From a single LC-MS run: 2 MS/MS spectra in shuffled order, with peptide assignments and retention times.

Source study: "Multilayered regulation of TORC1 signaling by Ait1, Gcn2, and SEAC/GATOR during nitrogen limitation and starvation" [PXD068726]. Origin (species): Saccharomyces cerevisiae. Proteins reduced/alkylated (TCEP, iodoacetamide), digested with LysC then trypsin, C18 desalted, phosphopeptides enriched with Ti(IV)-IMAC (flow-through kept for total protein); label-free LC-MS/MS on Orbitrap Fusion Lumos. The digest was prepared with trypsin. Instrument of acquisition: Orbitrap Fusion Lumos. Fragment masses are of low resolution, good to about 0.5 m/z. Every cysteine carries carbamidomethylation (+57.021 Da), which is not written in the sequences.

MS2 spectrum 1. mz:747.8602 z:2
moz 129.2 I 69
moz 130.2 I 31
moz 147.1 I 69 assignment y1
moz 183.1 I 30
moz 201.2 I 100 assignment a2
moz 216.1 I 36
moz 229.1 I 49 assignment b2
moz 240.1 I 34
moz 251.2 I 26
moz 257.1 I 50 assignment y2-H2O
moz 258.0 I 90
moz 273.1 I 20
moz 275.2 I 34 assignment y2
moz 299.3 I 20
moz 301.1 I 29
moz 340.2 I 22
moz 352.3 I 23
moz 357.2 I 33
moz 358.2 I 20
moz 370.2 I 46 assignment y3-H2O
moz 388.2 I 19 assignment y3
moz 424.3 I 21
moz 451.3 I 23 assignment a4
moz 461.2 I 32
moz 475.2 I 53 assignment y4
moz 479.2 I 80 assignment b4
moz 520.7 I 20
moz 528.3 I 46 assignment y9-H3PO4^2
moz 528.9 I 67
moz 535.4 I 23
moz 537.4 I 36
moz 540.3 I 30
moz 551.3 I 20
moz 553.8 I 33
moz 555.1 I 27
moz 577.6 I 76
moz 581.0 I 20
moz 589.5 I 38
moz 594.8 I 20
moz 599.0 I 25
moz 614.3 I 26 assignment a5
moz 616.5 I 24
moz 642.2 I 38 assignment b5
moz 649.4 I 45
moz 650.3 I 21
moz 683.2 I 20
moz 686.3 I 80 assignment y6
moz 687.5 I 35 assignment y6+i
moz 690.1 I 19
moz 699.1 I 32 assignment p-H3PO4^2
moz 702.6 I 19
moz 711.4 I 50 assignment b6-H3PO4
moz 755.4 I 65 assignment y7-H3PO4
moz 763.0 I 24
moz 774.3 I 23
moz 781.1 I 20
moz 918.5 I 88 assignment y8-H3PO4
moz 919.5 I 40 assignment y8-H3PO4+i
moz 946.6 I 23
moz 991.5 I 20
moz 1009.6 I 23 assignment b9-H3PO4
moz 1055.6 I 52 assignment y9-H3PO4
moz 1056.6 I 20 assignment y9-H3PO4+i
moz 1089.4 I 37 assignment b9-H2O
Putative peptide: DLIHYS[Phospho]PNSLQK
Certainty: very high, 99%
Lower-ranked matches: -
Retention time: 96.2 min

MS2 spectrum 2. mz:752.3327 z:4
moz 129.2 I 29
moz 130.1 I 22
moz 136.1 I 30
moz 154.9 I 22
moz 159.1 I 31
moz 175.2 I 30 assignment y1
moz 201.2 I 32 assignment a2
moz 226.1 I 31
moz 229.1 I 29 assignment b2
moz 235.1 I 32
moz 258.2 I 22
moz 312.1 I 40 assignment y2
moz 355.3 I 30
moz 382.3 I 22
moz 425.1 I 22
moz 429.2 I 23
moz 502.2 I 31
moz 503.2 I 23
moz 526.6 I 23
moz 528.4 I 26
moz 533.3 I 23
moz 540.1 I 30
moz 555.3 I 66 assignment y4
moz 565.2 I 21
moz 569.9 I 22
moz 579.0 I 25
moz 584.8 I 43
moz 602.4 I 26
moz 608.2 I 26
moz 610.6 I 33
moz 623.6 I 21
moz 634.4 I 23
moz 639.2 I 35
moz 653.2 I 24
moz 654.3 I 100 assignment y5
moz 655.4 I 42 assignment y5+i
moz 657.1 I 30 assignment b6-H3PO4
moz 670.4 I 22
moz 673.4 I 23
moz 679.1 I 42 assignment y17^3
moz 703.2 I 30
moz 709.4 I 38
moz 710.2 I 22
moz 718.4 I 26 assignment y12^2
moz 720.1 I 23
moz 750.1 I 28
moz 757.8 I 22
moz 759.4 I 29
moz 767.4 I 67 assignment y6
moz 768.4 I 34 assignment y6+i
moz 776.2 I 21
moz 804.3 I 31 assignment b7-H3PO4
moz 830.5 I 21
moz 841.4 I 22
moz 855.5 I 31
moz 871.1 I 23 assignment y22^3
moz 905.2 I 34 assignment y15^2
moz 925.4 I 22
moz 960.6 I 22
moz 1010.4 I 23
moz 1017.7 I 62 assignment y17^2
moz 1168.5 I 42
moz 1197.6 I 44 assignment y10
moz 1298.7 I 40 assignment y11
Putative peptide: VES[Phospho]DEDFAPQEFPHTDTDVIVNEHR
Certainty: high, 90%
Lower-ranked matches: -
Retention time: 106.4 min